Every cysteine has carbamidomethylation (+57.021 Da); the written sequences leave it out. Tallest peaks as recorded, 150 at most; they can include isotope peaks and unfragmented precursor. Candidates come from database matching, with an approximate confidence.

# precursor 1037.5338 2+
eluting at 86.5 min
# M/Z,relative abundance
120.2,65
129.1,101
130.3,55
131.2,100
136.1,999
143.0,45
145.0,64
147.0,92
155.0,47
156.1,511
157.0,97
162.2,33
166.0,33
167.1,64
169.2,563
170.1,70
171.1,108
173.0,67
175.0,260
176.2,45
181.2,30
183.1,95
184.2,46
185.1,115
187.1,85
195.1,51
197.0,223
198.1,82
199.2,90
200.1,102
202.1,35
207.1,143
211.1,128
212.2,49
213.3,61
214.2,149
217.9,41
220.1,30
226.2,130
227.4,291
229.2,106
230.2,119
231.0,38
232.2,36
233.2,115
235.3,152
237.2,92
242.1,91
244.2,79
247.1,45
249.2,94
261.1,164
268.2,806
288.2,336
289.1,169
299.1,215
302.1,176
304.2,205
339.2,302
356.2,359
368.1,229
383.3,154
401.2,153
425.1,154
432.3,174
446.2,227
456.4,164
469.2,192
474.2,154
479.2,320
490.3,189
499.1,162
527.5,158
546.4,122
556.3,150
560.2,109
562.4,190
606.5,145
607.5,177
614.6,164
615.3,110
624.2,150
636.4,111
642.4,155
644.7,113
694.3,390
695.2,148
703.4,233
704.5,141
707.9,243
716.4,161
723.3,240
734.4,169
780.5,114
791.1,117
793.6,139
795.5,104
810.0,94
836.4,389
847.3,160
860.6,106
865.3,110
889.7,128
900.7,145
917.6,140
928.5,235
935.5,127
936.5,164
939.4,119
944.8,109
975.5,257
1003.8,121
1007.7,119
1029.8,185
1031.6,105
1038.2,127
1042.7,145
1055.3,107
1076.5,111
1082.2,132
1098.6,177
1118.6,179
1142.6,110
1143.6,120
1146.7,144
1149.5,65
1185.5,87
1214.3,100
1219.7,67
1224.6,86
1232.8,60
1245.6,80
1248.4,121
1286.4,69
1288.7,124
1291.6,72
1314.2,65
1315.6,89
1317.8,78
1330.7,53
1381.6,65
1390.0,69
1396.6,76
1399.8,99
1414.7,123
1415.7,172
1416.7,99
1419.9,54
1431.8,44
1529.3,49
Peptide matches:
#1 GTYPVAAPGAAQTSVFSITVH	very likely, 90%
Modifications: none | Calculated mass: 2073.0531 Da | Matched intensity: 20% | Bonds covered: 9 of 20 | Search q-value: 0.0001 | Taxon: Mycolicibacterium smegmatis | Measured neutral mass: 2073.053 Da
Labelled peaks:
immonium Y: 136.1
y1: 156.1
y3: 356.2
y14^2: 707.9
y6: 703.4
b3-H2O: 304.2
y4: 469.2
a5: 490.3
y10: 1118.6
b7-H2O: 642.4
b4-H2O: 401.2
y5: 556.3
y8: 889.7
y14: 1414.7
a2: 131.2
y2-H2O: 237.2
b13: 1185.5
y13: 1317.8
y14-H2O: 1396.6
immonium F: 120.2

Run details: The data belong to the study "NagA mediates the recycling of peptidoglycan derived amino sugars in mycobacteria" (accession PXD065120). organism=Mycolicibacterium smegmatis. Conditions of this sample: material: whole cells; medium: Middlebrook 7H9; time: mid-exponential phase (OD600 0.8); genotype: wild type. Digest: trypsin. What were the spectra measured on? Orbitrap Fusion. Low-resolution MS/MS; allow 0.5 m/z on fragment masses.